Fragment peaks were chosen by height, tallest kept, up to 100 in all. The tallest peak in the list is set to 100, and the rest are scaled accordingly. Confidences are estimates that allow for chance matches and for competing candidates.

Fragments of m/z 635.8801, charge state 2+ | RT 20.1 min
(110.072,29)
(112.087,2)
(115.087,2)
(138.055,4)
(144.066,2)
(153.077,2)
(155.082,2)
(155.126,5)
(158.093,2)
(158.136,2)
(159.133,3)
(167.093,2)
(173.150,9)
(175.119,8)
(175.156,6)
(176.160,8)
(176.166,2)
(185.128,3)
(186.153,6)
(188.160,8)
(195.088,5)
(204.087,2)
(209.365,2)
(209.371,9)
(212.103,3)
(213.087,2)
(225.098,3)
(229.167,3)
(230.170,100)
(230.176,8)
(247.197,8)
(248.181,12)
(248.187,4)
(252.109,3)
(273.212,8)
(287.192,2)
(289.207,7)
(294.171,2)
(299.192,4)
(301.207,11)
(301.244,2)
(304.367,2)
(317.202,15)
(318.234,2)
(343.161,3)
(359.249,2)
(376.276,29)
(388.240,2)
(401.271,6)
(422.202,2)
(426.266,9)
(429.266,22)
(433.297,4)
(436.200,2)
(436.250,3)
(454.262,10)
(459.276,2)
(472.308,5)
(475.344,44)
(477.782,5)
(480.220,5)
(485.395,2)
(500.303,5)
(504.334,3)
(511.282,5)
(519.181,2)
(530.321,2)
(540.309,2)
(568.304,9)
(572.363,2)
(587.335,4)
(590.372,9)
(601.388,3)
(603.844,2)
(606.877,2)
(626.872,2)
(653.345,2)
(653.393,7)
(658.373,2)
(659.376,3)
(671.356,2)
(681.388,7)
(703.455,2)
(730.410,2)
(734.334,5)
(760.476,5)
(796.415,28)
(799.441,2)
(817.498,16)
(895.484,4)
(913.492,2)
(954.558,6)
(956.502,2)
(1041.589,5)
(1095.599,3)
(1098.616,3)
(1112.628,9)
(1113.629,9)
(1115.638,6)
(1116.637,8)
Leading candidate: (tmt)-SHGGIDVK(tmt) (confidence 0.99)
Molecular formula: C50[13C]8H97N13[15N]2O16
Bond coverage: 7 of 7
Taxon: Homo sapiens
Observed mass: 1269.746 Da
Order taken from the database: none
Fragment matches:
  230.17 intact tag
  475.34 y2
  376.28 y1
  110.07 Imm-H
  796.42 b6
  817.50 y6
  317.20 b1
  454.26 b2
  590.37 y3
  426.27 a2
  568.30 b4
  289.21 a1
  653.39 a5
  681.39 b5
  954.56 y7
  760.48 y5
  477.78 y7^2
  511.28 b3
  895.48 b7
  252.11 HGG internal
  436.25 b2-H2O
  343.16 GGID internal
  626.87 prec-H2O^2
  540.31 a4
  703.46 y4
  359.25 y1-NH3
  572.36 y3-H2O

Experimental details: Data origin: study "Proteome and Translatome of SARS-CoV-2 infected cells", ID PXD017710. Sample: Homo sapiens. Sample details: run type: fraction series; material: cells; fraction: 4. Digestion enzyme: trypsin. Acquisition: HCD on Q Exactive HF.